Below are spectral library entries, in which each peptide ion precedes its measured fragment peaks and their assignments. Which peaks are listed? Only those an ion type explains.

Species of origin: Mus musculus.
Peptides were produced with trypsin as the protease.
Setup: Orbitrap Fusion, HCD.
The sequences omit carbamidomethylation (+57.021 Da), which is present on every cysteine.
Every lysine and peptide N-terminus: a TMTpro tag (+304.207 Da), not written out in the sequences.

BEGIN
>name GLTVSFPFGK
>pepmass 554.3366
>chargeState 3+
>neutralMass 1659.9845
# Product m/z;Intensity (%);assignment
120.081;95;immonium F
217.134;40;int(FP-CO)
245.129;13;int(FP)
305.216;11;intact tag
362.237;15;b1+
376.737;28;y4++
447.326;9;a2+
451.323;36;y1+
475.322;35;b2+
508.344;100;y2+
558.359;20;b3-H2O+
576.370;57;b3+
655.413;57;y3+
657.429;11;b4-H2O+
675.439;31;b4+
744.461;69;b5-H2O+
752.466;52;y4+
762.470;46;b5+
881.544;11;a6+
891.527;12;b6-H2O+
909.543;9;b6+
END
ID confidence: very strong, 99%

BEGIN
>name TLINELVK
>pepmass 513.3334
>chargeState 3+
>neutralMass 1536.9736
# Product m/z;Intensity (%);assignment
102.055;13;immonium E
216.098;4;int(NE-CO)
226.082;13;int(NE-H2O)
228.134;6;int(IN)
244.093;15;int(NE)
305.215;8;intact tag
388.252;4;y4-NH3++
406.263;26;b1+
451.321;100;y1+
491.352;6;a2+
501.337;9;b2-H2O+
519.348;72;b2+
550.390;68;y2+
604.437;7;a3+
632.432;54;b3+
663.473;10;y3+
746.475;40;b4+
847.523;8;a5+
875.517;60;b5+
END
ID confidence: very strong, 99%

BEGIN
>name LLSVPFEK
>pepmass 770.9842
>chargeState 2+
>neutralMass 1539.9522
# Product m/z;Intensity (%);assignment
120.082;7;immonium F
305.217;15;intact tag
390.306;17;a1+
418.302;54;b1+
451.324;33;y1+
531.386;23;b2+
600.408;19;b3-H2O+
618.419;54;b3+
689.495;9;a4+
699.477;19;b4-H2O+
717.486;31;b4+
824.489;100;y4+
923.560;8;y5+
1010.586;10;y6+
1123.677;9;y7+
END
ID confidence: very strong, 99%

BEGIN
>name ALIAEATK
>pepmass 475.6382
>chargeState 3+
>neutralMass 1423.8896
# Product m/z;Intensity (%);assignment
102.055;17;immonium E
155.081;3;int(AT-H2O)
173.092;10;int(AT)
201.087;15;int(AE)
276.688;4;y2++
303.201;3;y3-H2O++
305.215;12;intact tag
348.258;5;a1+
376.252;48;b1+
451.321;43;y1+
461.342;7;a2+
489.337;100;b2+
534.360;3;y2-H2O+
552.370;35;y2+
574.427;7;a3+
602.421;70;b3+
605.396;9;y3-H2O+
623.406;15;y3+
673.459;40;b4+
734.439;4;y4-H2O+
752.448;3;y4+
802.501;14;b5+
805.475;2;y5-H2O+
END
ID confidence: very strong, 99%